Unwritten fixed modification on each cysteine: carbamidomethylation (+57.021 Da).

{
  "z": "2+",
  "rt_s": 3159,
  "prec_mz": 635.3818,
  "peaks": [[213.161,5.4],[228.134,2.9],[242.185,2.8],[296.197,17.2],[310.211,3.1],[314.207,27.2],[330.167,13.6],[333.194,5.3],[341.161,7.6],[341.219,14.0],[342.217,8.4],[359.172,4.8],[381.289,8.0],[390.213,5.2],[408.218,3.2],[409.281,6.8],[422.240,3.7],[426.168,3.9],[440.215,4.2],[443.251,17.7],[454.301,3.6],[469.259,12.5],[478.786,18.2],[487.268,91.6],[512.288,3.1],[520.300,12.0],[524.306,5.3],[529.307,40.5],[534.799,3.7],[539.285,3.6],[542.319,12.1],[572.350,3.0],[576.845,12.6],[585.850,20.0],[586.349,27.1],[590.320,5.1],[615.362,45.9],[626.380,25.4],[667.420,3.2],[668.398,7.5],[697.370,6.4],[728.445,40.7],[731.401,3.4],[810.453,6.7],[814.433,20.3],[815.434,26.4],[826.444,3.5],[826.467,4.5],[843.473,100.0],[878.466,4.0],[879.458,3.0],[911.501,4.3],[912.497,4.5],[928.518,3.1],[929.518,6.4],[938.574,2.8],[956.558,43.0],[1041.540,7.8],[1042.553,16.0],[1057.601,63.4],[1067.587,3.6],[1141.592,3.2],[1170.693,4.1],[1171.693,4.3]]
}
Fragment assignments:
333.194 → y2
390.213 → y3
487.268 → y4
615.362 → y5
728.445 → y6
843.473 → y7
422.240 → y7++
956.558 → y8
478.786 → y8++
1057.601 → y9
529.307 → y9++
1170.693 → y10
585.850 → y10++
213.161 → b2
314.207 → b3
542.319 → b5
469.259 → y4-H2O
826.444 → y7-NH3
520.300 → y9-H2O++
576.845 → y10-H2O++
296.197 → b3-H2O
409.281 → b4-H2O
524.306 → b5-H2O
626.380 → p-H2O++
242.185 → int(IK)
330.167 → int(TID)
341.161 → int(PGW)
443.251 → int(LTID)
586.349 → y10++ 13C
1171.693 → y10 13C
Possible identities:
* VLTIDIKPGWK (secure)
Molecular formula: C61H100N14O15
Theoretical neutral mass: 1268.7493 Da
Precursor error: -0.2 ppm
Intensity explained: 77%
Bonds covered: 9 of 10
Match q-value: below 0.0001
Precursor neutral mass: 1268.749 Da
Order taken from the database: W10-K11

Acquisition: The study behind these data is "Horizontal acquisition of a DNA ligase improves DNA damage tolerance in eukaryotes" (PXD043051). Taxonomy: Adineta vaga. Experimental condition: material: whole animal soluble protein extract. Digestion protease: trypsin. The mass spectrometer used for acquisition was timsTOF Pro.